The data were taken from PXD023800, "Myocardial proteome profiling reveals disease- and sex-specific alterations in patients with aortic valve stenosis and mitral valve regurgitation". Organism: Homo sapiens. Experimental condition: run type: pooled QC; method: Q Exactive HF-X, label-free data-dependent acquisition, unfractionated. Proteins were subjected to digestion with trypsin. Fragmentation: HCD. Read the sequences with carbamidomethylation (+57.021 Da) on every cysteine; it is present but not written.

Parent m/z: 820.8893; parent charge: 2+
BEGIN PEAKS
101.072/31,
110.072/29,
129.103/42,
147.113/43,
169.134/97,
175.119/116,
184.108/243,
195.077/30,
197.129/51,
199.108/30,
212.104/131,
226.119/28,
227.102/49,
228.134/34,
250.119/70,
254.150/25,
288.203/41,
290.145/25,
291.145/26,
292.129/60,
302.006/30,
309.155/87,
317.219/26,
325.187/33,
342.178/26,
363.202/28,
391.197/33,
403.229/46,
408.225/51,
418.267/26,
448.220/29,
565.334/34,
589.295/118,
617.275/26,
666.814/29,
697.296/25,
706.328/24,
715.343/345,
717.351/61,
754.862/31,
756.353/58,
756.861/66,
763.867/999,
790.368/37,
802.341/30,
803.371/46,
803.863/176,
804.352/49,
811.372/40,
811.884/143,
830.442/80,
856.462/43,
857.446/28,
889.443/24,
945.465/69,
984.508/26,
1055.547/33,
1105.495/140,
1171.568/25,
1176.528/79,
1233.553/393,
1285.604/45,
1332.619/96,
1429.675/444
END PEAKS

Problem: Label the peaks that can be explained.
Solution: {"y14²⁺": 763.867, "y13": 1429.675, "y11": 1233.553, "y13²⁺": 715.343, "a2": 184.108, "p-H2O²⁺": 811.884, "y9": 1105.495, "b2": 212.104, "y5": 589.295, "y1": 175.119, "int PV-CO": 169.134, "y12": 1332.619, "b3": 309.155, "y7": 830.442, "y10": 1176.528, "y8": 945.465, "y6": 717.351, "b3-NH3": 292.129, "b4": 408.225, "int PV": 197.129, "y3": 403.229, "int VGA": 228.134, "int PVGA": 325.187, "b4-NH3": 391.197, "imm. Q": 101.072, "y14-H2O²⁺": 754.862, "b2-NH3": 195.077, "y12²⁺": 666.814, "b5-NH3": 448.220, "b3-H2O": 291.145, "y11²⁺": 617.275, "y2": 290.145, "int PVG": 254.150, "y13-H2O²⁺": 706.328}

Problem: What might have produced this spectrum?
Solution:
1. NPPVGACDLQGELDR | confident, 99%

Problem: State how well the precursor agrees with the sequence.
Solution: The mass error is +1.0 ppm, as the calculated m/z is 820.8885.

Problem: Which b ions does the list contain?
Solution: b2, b3 and b4.

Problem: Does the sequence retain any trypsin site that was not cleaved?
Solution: It has none.

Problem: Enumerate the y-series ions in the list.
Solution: y1, y2, y3, y5, y6, y7, y8, y9, y10, y11, y12, y13 and y14.